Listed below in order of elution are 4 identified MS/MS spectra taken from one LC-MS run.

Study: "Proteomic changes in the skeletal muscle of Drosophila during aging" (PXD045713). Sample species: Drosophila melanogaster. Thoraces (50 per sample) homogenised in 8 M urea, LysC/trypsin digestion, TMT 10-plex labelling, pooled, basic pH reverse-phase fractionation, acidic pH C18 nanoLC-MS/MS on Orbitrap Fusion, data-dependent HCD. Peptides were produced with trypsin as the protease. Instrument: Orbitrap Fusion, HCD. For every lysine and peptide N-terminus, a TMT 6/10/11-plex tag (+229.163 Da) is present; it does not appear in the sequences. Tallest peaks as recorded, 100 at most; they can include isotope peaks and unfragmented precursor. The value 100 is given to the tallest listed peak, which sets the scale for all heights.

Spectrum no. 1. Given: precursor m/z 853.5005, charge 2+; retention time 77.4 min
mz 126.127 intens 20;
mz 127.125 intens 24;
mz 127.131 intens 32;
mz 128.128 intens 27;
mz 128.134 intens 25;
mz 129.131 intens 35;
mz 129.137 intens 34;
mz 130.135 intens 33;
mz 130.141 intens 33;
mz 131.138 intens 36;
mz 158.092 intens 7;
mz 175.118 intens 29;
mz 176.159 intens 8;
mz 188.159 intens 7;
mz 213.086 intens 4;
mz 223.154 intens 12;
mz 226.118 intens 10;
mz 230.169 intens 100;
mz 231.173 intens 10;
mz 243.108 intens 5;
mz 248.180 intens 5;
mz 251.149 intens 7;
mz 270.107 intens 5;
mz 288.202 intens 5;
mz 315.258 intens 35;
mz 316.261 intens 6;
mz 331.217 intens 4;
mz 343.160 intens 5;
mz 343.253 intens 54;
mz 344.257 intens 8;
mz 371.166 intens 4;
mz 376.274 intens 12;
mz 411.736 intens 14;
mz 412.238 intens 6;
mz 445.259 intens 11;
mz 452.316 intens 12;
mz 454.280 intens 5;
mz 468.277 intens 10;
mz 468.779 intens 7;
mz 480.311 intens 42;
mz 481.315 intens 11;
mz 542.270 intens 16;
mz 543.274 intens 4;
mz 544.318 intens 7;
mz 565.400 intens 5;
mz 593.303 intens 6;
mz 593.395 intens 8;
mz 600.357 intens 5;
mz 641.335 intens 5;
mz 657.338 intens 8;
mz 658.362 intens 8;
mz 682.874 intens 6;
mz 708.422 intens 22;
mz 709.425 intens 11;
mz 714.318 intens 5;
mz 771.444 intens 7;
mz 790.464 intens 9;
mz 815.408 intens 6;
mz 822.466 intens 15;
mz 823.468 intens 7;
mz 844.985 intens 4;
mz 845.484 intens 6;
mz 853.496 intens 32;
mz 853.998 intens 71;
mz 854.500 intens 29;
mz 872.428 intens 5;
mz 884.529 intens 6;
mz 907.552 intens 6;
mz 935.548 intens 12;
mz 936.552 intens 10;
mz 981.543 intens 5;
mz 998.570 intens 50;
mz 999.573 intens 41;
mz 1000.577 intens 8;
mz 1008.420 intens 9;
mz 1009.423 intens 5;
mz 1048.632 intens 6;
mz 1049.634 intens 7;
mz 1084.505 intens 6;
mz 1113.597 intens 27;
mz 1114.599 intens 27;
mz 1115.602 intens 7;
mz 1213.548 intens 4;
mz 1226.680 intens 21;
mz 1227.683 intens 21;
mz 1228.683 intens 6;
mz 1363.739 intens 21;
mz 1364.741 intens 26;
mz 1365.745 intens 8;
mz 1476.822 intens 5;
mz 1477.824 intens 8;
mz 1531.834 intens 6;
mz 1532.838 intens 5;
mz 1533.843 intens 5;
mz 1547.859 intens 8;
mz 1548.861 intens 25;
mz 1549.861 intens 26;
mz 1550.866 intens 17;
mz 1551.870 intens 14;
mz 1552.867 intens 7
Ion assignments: [(126.127, "tag reporter"), (127.125, "tag reporter"), (127.131, "tag reporter"), (128.128, "tag reporter"), (128.134, "tag reporter"), (129.131, "tag reporter"), (129.137, "tag reporter"), (130.135, "tag reporter"), (130.141, "tag reporter"), (131.138, "tag reporter"), (158.092, "y1-NH3"), (175.118, "y1"), (223.154, "internal HI-CO"), (230.169, "cleaved tag"), (231.173, "cleaved tag isotope"), (243.108, "internal NQ"), (251.149, "internal HI"), (288.202, "y2"), (315.258, "a1"), (316.261, "a1 isotope"), (343.160, "internal IDN"), (343.253, "b1"), (344.257, "b1 isotope"), (371.166, "internal NQQ"), (452.316, "a2"), (468.277, "b6 2+"), (468.779, "b6 2+ isotope"), (480.311, "b2"), (481.315, "b2 isotope"), (544.318, "y4"), (565.400, "a3"), (593.395, "b3"), (641.335, "y5-NH3"), (658.362, "y5"), (708.422, "b4"), (709.425, "b4 isotope"), (771.444, "y6"), (822.466, "b5"), (823.468, "b5 isotope"), (844.985, "precursor-NH3 2+"), (845.484, "precursor-NH3 2+ isotope"), (853.496, "precursor 2+"), (884.529, "y7"), (907.552, "a6"), (935.548, "b6"), (936.552, "b6 isotope"), (981.543, "y8-NH3"), (998.570, "y8"), (999.573, "y8 isotope"), (1000.577, "y8 2nd isotope"), (1048.632, "b7"), (1049.634, "b7 isotope"), (1113.597, "y9"), (1114.599, "y9 isotope"), (1115.602, "y9 2nd isotope"), (1226.680, "y10"), (1227.683, "y10 isotope"), (1228.683, "y10 2nd isotope"), (1363.739, "y11"), (1364.741, "y11 isotope"), (1365.745, "y11 2nd isotope")]
Assignment: LHIDNLINQQLR
Match probability: 0.99
Theoretical neutral mass: 1704.9838 Da; Error: +1.6 ppm; Protein's organism: Drosophila melanogaster

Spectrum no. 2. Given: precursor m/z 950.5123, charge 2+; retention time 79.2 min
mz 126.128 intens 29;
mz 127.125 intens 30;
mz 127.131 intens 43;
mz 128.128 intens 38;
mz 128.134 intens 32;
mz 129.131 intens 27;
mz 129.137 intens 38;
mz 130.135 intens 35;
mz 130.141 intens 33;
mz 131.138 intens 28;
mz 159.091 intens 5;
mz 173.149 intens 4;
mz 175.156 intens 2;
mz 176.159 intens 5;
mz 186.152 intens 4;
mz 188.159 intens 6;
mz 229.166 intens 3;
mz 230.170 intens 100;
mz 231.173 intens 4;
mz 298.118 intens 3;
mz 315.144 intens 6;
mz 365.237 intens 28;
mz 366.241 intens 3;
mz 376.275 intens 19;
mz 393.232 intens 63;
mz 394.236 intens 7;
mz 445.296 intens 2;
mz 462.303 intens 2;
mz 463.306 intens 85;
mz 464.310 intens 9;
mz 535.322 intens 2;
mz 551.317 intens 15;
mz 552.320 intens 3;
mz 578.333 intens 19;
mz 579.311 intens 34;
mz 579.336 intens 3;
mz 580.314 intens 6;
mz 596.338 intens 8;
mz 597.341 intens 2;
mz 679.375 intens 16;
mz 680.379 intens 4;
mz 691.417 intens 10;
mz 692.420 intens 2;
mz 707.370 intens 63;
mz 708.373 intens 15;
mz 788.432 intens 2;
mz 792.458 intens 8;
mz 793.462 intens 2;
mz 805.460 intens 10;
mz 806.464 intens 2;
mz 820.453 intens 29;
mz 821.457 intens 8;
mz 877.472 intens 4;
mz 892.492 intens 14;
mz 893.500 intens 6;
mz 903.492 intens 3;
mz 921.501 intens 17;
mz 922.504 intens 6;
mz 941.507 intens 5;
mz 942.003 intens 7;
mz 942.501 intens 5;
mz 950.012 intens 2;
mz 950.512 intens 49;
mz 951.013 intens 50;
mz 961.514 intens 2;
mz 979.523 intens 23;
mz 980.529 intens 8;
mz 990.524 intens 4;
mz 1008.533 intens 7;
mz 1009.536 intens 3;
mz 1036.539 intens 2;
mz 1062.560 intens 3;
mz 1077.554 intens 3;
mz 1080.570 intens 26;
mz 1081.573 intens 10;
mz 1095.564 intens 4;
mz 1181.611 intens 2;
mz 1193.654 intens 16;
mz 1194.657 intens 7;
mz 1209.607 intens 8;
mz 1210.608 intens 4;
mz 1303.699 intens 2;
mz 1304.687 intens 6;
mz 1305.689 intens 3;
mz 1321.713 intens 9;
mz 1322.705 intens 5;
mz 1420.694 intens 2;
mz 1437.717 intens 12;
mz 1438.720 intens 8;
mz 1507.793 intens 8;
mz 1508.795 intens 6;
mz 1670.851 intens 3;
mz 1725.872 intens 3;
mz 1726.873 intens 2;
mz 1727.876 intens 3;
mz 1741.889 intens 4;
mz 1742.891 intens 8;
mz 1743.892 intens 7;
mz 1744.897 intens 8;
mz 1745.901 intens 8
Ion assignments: [(126.128, "tag reporter"), (127.125, "tag reporter"), (127.131, "tag reporter"), (128.128, "tag reporter"), (128.134, "tag reporter"), (129.131, "tag reporter"), (129.137, "tag reporter"), (130.135, "tag reporter"), (130.141, "tag reporter"), (131.138, "tag reporter"), (159.091, "W immonium"), (230.170, "cleaved tag"), (231.173, "cleaved tag isotope"), (315.144, "internal WQ"), (365.237, "a1"), (366.241, "a1 isotope"), (376.275, "y1"), (393.232, "b1"), (394.236, "b1 isotope"), (445.296, "y2-H2O"), (463.306, "y2"), (464.310, "y2 isotope"), (551.317, "a2"), (552.320, "a2 isotope"), (578.333, "y3"), (579.311, "b2"), (579.336, "y3 isotope"), (580.314, "b2 isotope"), (679.375, "a3"), (680.379, "a3 isotope"), (691.417, "y4"), (692.420, "y4 isotope"), (707.370, "b3"), (708.373, "b3 isotope"), (788.432, "y5-NH3"), (792.458, "a4"), (793.462, "a4 isotope"), (805.460, "y5"), (806.464, "y5 isotope"), (820.453, "b4"), (821.457, "b4 isotope"), (892.492, "y6"), (893.500, "a5"), (903.492, "b5-H2O"), (921.501, "b5"), (922.504, "b5 isotope"), (941.507, "precursor-H2O 2+"), (942.003, "precursor-NH3 2+"), (942.501, "precursor-NH3 2+ isotope"), (950.512, "precursor 2+"), (951.013, "precursor 2+ isotope"), (961.514, "y7-H2O"), (979.523, "y7"), (980.529, "y7 isotope"), (990.524, "b6-H2O"), (1008.533, "b6"), (1009.536, "b6 isotope"), (1062.560, "y8-H2O"), (1077.554, "b7-H2O"), (1080.570, "y8"), (1081.573, "y8 isotope"), (1095.564, "b7"), (1181.611, "a8"), (1193.654, "y9"), (1194.657, "y9 isotope"), (1209.607, "b8"), (1210.608, "b8 isotope"), (1303.699, "y10-H2O"), (1304.687, "b9-H2O"), (1305.689, "b9-H2O isotope"), (1321.713, "y10"), (1322.705, "y10 isotope"), (1420.694, "b10-NH3"), (1437.717, "b10"), (1438.720, "b10 isotope"), (1507.793, "y11"), (1508.795, "y11 isotope")]
Assignment: YWQLTSSNLDSK
Match probability: 0.99
Theoretical neutral mass: 1899.0144 Da; Error: -2.3 ppm

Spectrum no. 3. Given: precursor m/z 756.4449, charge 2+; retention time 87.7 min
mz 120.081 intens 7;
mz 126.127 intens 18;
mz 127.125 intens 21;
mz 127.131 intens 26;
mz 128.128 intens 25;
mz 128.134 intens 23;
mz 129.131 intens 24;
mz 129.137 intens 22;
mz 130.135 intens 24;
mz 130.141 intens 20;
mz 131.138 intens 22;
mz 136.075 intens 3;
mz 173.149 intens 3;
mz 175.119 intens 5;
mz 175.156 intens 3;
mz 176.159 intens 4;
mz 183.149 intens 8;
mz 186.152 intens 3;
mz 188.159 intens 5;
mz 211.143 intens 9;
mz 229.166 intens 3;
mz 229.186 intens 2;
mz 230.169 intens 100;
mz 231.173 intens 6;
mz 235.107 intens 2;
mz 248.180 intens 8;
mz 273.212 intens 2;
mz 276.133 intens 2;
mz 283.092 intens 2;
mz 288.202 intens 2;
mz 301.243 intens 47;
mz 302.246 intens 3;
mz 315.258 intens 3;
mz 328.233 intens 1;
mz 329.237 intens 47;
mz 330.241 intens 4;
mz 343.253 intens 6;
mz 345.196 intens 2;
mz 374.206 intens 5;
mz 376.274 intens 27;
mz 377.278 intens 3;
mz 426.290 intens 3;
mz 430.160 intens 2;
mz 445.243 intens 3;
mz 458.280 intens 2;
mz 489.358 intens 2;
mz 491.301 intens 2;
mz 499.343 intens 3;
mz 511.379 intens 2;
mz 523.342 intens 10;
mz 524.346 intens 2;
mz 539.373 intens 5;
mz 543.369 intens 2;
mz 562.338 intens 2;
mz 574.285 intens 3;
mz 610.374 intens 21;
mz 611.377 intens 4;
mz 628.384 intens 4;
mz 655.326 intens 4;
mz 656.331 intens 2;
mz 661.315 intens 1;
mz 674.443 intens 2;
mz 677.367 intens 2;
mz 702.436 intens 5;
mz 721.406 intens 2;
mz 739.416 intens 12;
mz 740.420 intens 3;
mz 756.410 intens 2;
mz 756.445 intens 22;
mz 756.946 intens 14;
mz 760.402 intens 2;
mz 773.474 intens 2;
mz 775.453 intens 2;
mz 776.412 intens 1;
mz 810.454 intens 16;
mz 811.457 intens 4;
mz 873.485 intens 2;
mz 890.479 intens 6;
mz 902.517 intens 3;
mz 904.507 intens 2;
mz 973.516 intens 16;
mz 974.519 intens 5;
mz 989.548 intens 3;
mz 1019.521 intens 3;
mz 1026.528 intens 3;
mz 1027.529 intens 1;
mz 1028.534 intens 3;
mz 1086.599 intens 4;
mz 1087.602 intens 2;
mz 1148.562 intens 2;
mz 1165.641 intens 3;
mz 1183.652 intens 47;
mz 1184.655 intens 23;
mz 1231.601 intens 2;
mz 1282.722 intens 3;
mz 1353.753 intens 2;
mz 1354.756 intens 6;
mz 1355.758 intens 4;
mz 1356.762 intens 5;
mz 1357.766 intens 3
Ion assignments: [(120.081, "F immonium"), (126.127, "tag reporter"), (127.125, "tag reporter"), (127.131, "tag reporter"), (128.128, "tag reporter"), (128.134, "tag reporter"), (129.131, "tag reporter"), (129.137, "tag reporter"), (130.135, "tag reporter"), (130.141, "tag reporter"), (131.138, "tag reporter"), (136.075, "Y immonium"), (183.149, "internal PL-CO"), (211.143, "internal PL"), (230.169, "cleaved tag"), (231.173, "cleaved tag isotope"), (235.107, "internal YA"), (301.243, "a1"), (302.246, "a1 isotope"), (329.237, "b1"), (330.241, "b1 isotope"), (374.206, "internal PLY"), (376.274, "y1"), (377.278, "y1 isotope"), (426.290, "b2"), (445.243, "internal PLYA"), (511.379, "a3"), (523.342, "y2"), (524.346, "y2 isotope"), (539.373, "b3"), (574.285, "internal PLYAE"), (610.374, "y3"), (611.377, "y3 isotope"), (661.315, "internal PLYAES"), (674.443, "a4"), (702.436, "b4"), (721.406, "y4-H2O"), (739.416, "y4"), (740.420, "y4 isotope"), (756.445, "precursor 2+"), (756.946, "precursor 2+ isotope"), (773.474, "b5"), (810.454, "y5"), (811.457, "y5 isotope"), (902.517, "b6"), (973.516, "y6"), (974.519, "y6 isotope"), (989.548, "b7"), (1086.599, "y7"), (1087.602, "y7 isotope"), (1165.641, "y8-H2O"), (1183.652, "y8"), (1184.655, "y8 isotope")]
Assignment: VPLYAESFK
Match probability: 0.99
Theoretical neutral mass: 1510.8801 Da; Error: -3.2 ppm; Protein's organism: Drosophila melanogaster

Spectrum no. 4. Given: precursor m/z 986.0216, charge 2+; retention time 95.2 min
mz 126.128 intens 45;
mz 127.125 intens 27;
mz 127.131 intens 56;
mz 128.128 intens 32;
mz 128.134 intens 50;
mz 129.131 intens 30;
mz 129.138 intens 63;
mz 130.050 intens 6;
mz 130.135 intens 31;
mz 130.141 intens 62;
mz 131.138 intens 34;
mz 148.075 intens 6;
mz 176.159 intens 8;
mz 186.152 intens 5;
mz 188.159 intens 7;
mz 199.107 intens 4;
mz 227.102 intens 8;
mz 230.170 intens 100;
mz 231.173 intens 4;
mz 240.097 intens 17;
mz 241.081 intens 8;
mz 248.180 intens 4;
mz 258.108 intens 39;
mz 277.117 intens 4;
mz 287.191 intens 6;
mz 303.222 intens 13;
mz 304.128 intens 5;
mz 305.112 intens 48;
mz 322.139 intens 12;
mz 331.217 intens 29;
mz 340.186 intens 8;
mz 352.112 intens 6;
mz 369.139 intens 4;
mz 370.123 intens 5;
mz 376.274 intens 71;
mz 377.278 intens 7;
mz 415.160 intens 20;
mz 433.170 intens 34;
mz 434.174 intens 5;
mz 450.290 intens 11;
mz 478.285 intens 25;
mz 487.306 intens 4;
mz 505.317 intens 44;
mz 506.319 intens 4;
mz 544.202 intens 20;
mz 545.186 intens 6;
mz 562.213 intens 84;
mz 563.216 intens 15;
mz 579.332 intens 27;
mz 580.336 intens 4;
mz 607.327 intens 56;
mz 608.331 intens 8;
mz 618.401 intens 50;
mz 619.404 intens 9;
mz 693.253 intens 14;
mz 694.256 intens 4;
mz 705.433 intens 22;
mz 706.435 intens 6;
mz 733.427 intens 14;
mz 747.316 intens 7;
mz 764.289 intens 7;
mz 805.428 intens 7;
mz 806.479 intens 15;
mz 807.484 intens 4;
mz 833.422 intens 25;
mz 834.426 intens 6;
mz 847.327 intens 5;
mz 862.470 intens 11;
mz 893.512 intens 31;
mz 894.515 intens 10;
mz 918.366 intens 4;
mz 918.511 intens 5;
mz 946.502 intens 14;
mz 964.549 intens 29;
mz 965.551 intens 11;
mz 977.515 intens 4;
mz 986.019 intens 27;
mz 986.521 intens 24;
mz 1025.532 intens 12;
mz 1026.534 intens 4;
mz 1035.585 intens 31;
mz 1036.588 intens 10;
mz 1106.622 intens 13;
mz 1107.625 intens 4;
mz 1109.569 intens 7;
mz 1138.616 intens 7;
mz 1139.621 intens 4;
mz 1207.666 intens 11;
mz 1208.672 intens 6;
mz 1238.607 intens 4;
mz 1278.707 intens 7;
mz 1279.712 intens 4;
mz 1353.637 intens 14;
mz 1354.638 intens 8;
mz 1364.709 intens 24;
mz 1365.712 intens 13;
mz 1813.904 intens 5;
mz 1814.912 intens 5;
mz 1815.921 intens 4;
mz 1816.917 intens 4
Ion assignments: [(126.128, "tag reporter"), (127.125, "tag reporter"), (127.131, "tag reporter"), (128.128, "tag reporter"), (128.134, "tag reporter"), (129.131, "tag reporter"), (129.138, "tag reporter"), (130.135, "tag reporter"), (130.141, "tag reporter"), (131.138, "tag reporter"), (230.170, "cleaved tag"), (231.173, "cleaved tag isotope"), (303.222, "a1"), (331.217, "b1"), (340.186, "internal PEL"), (376.274, "y1"), (377.278, "y1 isotope"), (450.290, "a2"), (478.285, "b2"), (487.306, "y2-H2O"), (505.317, "y2"), (506.319, "y2 isotope"), (579.332, "a3"), (580.336, "a3 isotope"), (607.327, "b3"), (608.331, "b3 isotope"), (618.401, "y3"), (619.404, "y3 isotope"), (733.427, "y4"), (747.316, "internal PELYED"), (805.428, "a5"), (833.422, "b5"), (834.426, "b5 isotope"), (862.470, "y5"), (918.511, "a6"), (946.502, "b6"), (986.019, "precursor 2+"), (986.521, "precursor 2+ isotope"), (1025.532, "y6"), (1026.534, "y6 isotope"), (1109.569, "b7"), (1138.616, "y7"), (1139.621, "y7 isotope"), (1238.607, "b8"), (1353.637, "b9"), (1354.638, "b9 isotope"), (1364.709, "y9"), (1365.712, "y9 isotope")]
Assignment: TFEPELYEDLEK
Match probability: 0.99
Theoretical neutral mass: 1970.0290 Da; Error: -0.2 ppm; Protein's organism: Drosophila melanogaster